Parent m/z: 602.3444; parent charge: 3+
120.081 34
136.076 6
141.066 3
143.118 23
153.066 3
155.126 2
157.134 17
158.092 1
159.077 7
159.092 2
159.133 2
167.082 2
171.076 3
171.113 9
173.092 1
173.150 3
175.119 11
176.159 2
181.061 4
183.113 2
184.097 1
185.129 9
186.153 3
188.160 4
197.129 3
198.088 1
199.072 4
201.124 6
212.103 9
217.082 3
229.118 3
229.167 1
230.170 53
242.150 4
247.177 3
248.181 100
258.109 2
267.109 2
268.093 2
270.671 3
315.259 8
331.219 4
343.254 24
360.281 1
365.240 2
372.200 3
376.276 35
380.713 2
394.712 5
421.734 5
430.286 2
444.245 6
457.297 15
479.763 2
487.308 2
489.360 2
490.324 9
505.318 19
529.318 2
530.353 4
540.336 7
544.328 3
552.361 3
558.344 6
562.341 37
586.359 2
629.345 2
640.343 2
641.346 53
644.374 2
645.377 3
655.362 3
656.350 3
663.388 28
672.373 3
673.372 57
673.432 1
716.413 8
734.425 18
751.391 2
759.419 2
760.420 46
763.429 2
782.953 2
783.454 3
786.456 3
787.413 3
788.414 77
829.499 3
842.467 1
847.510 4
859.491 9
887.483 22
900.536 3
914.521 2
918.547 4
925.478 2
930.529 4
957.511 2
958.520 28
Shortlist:
* (tmt)-TVD(-h2o)NFVALATGEK(tmt) (90%)
Modified residues: a TMT 6/10/11-plex tag on the N-terminus, dehydration on D3 and a TMT 6/10/11-plex tag on K13; Elemental formula: C76[13C]8H135N17[15N]2O24; Mass error: -1.3 ppm; Explained intensity: 51%; Backbone bonds with an ion: 11 of 12; Protein: Peptidyl-prolyl cis-trans isomerase B (PPIB, P23284); Residues: 72-84; Organism: Homo sapiens; Observed mass: 1804.011 Da; Residues the ladder does not order: D3-N4
Fragment assignments: 376.28 y1 | 505.32 y2 | 562.34 y3 | 663.39 y4 | 734.43 y5 | 847.51 y6 | 918.55 y7 | 331.22 b1 | 430.29 b2 | 641.35 b4 | 788.41 b5 | 887.48 b6 | 958.52 b7 | 487.31 y2-H2O | 544.33 y3-H2O | 645.38 y4-H2O | 716.41 y5-H2O | 829.50 y6-H2O | 900.54 y7-H2O | 760.42 a5 | 859.49 a6 | 930.53 a7 | 120.08 imm F | 230.17 cleaved tag

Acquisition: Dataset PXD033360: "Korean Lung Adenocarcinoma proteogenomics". Organism: Homo sapiens. The sample: material: lung tissue; clinical group: never-smoker lung adenocarcinoma without EGFR or ALK alteration; extract: tryptic peptides, high-pH reversed-phase fraction, global proteome; fraction: 8. Proteolytic enzyme: trypsin. Instrument and fragmentation method: Q Exactive, HCD.